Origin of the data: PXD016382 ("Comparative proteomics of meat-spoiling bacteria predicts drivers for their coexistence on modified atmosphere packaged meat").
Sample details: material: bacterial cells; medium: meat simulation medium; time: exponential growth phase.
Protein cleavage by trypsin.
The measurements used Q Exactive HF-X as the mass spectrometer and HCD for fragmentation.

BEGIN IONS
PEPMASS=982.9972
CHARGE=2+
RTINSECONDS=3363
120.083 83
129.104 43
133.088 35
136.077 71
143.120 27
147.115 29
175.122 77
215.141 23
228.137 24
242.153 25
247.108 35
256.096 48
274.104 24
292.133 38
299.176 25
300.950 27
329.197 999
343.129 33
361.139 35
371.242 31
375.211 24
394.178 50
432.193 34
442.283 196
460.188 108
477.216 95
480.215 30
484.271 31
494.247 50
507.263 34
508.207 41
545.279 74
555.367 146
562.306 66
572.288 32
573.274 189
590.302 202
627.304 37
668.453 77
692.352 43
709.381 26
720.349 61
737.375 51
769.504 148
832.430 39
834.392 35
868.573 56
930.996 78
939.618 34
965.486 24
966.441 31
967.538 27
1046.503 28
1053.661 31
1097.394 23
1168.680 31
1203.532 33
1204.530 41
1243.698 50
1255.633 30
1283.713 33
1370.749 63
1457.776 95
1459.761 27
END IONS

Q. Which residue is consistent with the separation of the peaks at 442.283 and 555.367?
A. With a residue mass of 113.084, leucine or isoleucine (L/I) matches the gap of 113.084.

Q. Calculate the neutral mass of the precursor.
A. Applying (m/z − 1.00728) × 2 yields 1963.980 Da.

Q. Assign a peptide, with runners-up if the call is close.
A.
#1 SDTGFSSDDNAVTILIPGR (prob. 0.99)

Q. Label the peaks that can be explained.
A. 329.197 [y3], 442.283 [y4], 769.504 [y7], 555.367 [y5], 1457.776 [y14], 120.083 [Imm-F], 668.453 [y6], 175.122 [y1], 1370.749 [y13], 868.573 [y8], 256.096 [internal DTG-H2O], 508.207 [b5], 292.133 [internal GFS], 361.139 [b4], 939.618 [y9], 1283.713 [y12], 343.129 [b4-H2O], 1053.661 [y10], 1168.680 [y11], 480.215 [a5], 274.104 [internal DTG], 215.141 [internal TI]

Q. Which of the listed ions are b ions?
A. b4 and b5.

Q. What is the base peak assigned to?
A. You are looking at y3 at m/z 329.197, which corresponds to the last 3 residues (PGR), charge 1+.